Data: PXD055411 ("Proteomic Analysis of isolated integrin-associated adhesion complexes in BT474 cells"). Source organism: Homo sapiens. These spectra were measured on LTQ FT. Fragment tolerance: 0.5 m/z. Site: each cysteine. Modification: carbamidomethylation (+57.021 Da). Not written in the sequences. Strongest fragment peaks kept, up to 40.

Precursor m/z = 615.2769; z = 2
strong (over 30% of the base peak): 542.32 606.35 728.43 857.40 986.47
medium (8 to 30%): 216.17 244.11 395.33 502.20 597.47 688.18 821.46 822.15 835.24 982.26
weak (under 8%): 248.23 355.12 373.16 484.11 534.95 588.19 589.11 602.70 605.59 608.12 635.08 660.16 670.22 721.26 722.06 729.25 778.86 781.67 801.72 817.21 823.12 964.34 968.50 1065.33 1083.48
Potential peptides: no confident match